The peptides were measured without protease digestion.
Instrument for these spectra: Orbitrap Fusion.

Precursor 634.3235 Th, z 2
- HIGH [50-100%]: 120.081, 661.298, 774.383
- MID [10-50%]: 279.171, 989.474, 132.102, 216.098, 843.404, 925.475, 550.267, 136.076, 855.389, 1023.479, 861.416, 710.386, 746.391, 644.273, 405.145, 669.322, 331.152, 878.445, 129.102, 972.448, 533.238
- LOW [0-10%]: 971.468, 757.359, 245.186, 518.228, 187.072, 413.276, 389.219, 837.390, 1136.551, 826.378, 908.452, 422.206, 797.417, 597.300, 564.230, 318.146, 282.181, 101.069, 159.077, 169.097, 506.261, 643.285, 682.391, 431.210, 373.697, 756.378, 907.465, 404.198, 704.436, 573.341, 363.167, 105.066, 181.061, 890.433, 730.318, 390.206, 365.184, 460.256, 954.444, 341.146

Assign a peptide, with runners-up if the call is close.
KQM(ox)EQISQFL
Conf.: high

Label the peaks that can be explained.
120.081: imm. F, 132.102: y1, 216.098: internal-SQ, 279.171: y2, 331.152: b5^2, 363.167: internal-SQF, 389.219: y3-18, 390.206: y3-17, 404.198: b3, 405.145: internal-QM(ox)E, 422.206: b7-18^2, 431.210: b7^2, 518.228: internal-M(ox)EQI, 533.238: b4, 597.300: b5-64, 643.285: b5-18, 644.273: b5-17, 661.298: b5, 710.386: b6-64, 746.391: a6, 756.378: b6-18, 757.359: b6-17, 774.383: b6, 797.417: b7-64, 843.404: b7-18, 861.416: b7, 925.475: b8-64, 971.468: b8-18, 972.448: b8-17, 989.474: b8, 1136.551: b9

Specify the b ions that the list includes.
b3, b4, b5, b6, b7, b8 and b9.

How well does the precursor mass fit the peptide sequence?
The error is +3.6 ppm, given a calculated m/z of 634.3212.

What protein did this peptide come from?
Transgelin-2 (TAGLN2, P37802), residues 88 to 97; number of other genes with the same peptide: 1.

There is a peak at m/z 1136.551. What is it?
The peak at m/z 1136.551 is the ion b9, which here means the first 9 residues (KQMEQISQF), charge 1+.